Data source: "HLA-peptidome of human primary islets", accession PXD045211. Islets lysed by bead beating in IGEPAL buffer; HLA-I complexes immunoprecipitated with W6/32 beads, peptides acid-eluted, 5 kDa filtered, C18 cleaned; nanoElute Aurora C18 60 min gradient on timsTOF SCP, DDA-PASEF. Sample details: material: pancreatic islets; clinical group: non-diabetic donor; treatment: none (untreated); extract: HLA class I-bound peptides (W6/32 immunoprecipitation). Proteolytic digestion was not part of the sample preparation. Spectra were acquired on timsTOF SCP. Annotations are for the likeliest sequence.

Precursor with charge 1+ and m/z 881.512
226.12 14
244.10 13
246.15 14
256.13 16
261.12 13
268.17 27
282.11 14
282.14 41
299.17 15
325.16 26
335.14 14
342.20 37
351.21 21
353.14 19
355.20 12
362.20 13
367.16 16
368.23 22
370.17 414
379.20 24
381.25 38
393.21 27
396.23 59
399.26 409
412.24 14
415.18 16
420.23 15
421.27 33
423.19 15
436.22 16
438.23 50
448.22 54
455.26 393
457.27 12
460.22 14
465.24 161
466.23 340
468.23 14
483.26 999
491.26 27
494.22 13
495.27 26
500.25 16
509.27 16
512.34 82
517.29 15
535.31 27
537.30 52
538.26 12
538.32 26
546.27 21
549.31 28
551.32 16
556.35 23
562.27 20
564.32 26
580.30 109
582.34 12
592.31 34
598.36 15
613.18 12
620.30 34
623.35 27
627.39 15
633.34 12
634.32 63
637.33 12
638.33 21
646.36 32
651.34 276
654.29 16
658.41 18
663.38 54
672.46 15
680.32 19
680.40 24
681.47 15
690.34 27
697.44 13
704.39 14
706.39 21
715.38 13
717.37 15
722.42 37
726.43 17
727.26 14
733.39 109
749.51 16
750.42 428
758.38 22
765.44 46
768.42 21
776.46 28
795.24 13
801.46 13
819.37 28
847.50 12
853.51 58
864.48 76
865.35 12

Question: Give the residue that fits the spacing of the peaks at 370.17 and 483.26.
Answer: A gap of 113.09 fits leucine or isoleucine (L/I), residue mass 113.08.

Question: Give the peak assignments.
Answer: 399.26 (y4), 512.34 (y5 +L), 697.44 (y7 +AN), 256.13 (b3 +SPA), 370.17 (b4 +N), 483.26 (b5 +L), 580.30 (b6 +P), 651.34 (b7 +A), 750.42 (b8 +V), 381.25 (y4-H2O), 680.40 (y7-NH3), 353.14 (b4-NH3), 465.24 (b5-H2O), 466.23 (b5-NH3), 633.34 (b7-H2O), 634.32 (b7-NH3), 733.39 (b8-NH3), 455.26 (a5), 623.35 (a7), 722.42 (a8), 864.48 (prec-NH3), 268.17 (int(PAV)), 299.17 (int(ANL)), 396.23 (int(PANL)), 564.32 (int(PANLPA))

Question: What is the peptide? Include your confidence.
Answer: SPANLPAVL (confidence 99%)

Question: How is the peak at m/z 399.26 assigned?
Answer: The peak at m/z 399.26 belongs to y4, i.e. the last 4 residues (PAVL), charge 1+.

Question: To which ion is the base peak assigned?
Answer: The signal at m/z 483.26 is annotated b5: the first 5 residues (SPANL), charge 1+.

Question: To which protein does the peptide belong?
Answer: Host cell factor 1 (HCFC1, P51610), residues 6 to 14.

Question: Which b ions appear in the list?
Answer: b3, b4, b5, b6, b7 and b8.